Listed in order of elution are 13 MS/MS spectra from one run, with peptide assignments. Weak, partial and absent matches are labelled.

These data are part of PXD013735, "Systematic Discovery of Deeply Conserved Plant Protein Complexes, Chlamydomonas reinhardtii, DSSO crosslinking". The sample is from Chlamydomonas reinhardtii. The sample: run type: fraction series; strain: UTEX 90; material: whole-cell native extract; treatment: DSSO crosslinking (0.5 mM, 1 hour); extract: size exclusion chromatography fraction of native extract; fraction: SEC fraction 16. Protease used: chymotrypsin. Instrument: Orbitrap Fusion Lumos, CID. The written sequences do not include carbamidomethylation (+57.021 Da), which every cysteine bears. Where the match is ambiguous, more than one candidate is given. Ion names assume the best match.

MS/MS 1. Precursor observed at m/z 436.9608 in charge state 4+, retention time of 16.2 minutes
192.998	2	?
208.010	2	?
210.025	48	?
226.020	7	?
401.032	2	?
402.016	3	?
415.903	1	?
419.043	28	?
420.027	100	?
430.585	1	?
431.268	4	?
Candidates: no reliable match

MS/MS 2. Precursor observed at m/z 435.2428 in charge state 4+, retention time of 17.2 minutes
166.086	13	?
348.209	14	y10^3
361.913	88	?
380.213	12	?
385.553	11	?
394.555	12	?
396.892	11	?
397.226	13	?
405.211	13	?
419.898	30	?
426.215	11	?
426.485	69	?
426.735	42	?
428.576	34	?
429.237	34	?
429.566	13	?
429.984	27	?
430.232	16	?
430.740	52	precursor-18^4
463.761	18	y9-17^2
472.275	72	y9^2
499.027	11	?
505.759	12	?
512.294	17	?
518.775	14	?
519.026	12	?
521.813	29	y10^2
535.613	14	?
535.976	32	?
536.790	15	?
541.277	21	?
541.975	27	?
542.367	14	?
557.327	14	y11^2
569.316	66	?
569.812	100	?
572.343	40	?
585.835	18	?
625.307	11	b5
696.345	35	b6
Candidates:
1. RYFGTAVGKARQAAKN: very likely, 90%

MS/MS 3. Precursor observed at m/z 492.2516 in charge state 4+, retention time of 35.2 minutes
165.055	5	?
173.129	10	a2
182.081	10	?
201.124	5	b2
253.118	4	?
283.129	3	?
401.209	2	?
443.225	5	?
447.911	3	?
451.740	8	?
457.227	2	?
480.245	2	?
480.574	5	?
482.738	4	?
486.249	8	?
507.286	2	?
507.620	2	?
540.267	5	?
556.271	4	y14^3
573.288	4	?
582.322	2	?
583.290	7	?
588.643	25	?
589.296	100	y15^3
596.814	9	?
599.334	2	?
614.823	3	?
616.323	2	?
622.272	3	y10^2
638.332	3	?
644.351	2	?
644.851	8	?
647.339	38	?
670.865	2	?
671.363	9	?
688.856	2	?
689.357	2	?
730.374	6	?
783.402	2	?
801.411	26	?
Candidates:
1. SLVRPGIDTEDSM[+15.9949]RARF: toss-up, 55%

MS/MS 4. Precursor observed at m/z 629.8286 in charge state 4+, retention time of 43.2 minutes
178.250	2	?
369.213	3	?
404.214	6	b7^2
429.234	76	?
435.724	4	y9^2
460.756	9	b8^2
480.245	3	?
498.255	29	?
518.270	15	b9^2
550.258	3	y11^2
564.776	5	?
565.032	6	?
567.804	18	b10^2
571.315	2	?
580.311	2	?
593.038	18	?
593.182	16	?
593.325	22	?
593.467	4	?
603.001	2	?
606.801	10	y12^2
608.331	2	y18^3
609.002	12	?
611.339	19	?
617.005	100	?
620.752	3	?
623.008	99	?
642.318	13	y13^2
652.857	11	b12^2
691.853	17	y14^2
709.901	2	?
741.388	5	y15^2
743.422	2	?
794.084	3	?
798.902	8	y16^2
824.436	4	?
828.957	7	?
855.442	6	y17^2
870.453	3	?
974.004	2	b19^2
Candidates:
1. HGRQNTLLDVVAINDSGGVKQASH: very likely, 90%

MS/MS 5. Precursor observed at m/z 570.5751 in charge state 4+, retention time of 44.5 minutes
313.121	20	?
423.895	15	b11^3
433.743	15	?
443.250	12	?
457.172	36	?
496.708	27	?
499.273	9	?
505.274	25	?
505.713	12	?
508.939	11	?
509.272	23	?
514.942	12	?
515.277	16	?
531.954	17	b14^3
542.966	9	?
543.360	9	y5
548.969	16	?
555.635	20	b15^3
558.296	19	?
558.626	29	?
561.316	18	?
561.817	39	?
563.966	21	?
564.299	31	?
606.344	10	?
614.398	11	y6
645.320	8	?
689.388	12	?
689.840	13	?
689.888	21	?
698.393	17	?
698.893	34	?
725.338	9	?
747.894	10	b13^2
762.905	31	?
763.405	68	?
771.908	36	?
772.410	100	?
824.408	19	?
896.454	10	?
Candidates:
1. LKRM[+15.9949]PEGVRADPQVAAAARLL with an M+1 precursor: likely, 70%

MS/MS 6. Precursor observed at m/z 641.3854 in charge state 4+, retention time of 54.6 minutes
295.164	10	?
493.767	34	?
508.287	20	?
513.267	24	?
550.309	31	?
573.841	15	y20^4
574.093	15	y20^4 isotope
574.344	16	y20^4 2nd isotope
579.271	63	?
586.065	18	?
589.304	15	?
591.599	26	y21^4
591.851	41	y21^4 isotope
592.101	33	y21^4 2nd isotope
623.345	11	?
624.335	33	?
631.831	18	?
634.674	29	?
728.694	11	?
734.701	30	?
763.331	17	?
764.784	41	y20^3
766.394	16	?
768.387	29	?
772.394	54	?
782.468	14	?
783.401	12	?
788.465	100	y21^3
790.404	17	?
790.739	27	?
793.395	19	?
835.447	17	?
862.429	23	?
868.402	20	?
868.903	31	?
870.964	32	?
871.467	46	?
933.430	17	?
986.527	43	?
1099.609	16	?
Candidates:
1. VVAPPHYIIKVVDKDGIRTIKTV with an M+1 precursor: toss-up, 40%

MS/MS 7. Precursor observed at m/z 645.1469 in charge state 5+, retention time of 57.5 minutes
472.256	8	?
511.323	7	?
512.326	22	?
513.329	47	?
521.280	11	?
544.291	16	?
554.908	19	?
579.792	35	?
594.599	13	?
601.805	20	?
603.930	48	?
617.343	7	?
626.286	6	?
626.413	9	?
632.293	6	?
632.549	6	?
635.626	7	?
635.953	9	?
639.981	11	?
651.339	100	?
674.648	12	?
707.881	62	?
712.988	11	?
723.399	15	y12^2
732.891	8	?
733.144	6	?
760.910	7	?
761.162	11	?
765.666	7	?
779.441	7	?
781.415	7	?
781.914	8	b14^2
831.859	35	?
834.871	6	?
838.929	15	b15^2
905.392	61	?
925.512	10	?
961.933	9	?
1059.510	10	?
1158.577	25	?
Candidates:
1. STLKQVM[+15.9949]EEKVTATNVDIARVAPKYHLY with an M+1 precursor: toss-up, 60%

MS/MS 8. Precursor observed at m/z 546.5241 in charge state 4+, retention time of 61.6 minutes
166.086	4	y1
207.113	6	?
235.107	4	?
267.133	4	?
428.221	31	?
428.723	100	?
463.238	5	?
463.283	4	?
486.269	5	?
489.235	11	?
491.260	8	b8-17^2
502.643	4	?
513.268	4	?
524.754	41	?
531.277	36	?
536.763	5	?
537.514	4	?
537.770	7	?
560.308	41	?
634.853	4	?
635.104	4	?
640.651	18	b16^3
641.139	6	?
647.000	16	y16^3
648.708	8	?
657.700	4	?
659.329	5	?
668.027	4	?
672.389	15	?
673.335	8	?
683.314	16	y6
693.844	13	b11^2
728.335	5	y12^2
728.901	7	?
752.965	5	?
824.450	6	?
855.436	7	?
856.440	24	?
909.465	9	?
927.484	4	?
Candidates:
1. DQIRTIDRVCEIPHEGPF with an M+1 precursor: very likely, 90%

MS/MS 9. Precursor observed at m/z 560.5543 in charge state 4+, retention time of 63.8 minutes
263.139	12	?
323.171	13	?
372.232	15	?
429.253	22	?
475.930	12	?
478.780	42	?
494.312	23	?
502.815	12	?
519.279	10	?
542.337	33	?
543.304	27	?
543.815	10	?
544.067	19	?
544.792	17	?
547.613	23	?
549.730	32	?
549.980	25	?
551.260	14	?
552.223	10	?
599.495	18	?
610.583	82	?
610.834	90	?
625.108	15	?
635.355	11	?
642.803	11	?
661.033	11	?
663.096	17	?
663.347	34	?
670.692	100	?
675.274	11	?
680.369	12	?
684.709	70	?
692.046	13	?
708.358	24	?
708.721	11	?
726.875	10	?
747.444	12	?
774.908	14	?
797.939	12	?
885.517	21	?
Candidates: not identified

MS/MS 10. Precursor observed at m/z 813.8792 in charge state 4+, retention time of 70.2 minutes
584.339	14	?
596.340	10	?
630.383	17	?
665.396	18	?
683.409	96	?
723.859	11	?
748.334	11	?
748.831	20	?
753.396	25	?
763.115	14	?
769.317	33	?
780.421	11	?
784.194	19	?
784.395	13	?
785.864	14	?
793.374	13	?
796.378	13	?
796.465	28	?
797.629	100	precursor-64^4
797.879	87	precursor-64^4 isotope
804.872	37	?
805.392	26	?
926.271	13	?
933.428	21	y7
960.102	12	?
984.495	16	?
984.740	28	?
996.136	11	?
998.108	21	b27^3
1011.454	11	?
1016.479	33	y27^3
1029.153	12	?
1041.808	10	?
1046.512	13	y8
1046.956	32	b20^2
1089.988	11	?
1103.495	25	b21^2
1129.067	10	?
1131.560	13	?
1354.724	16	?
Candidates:
1. GM[+15.9949]LVTCDAGREDRAGDEATALIEEHYDKL with an M+1 precursor: toss-up, 60%

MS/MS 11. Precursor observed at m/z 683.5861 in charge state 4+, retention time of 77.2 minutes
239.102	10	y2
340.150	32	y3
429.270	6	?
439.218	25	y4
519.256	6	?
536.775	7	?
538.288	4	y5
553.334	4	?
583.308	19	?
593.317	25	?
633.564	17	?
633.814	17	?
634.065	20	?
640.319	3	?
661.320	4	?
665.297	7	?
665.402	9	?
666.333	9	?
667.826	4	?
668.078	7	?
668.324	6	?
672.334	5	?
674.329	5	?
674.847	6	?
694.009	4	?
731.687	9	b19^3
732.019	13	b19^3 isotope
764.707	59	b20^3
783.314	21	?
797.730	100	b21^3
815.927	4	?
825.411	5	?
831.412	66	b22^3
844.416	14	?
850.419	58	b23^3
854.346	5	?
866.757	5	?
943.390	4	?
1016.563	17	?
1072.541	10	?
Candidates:
1. TWRELKDM[+15.9949]FAEVGGVDRADVVTGY with an M+1 precursor: toss-up, 55%

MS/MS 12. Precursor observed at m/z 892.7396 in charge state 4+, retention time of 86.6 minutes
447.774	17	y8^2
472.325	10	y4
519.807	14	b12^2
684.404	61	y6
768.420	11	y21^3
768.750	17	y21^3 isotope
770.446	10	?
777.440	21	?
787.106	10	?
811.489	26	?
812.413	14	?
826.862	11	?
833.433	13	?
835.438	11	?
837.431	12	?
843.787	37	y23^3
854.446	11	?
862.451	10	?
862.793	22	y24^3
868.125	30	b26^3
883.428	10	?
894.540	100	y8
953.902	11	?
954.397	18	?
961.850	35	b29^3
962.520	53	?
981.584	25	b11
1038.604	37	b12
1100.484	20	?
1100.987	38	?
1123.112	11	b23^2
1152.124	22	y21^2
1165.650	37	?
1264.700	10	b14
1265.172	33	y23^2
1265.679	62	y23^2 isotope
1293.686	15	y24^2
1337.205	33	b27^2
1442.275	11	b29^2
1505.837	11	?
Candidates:
1. TAIAGRAAVGLGPEPGM[+15.9949]VPERVVLEDAPLPDIRAL with an M+1 precursor: likely, 80%
2. TAIAGRAAVGLGPEP[+15.9949]GMVPERVVLEDAPLPDIRAL with an M+1 precursor: long shot, 10%

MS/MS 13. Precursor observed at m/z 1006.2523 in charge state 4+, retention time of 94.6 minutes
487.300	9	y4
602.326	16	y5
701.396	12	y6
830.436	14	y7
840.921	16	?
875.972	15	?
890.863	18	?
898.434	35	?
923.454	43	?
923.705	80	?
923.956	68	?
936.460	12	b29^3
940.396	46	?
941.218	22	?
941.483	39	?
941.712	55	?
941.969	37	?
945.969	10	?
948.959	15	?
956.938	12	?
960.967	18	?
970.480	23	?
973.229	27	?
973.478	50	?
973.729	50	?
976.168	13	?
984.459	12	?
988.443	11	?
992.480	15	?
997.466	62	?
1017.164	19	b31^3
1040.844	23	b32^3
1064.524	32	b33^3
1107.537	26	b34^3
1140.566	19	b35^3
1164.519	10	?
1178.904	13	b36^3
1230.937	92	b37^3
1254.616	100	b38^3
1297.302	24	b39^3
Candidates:
1. SIAQEAAAAANGGAKGPEAEEATRDAQQLLEAAEVDRAQL with an M+1 precursor: likely, 80%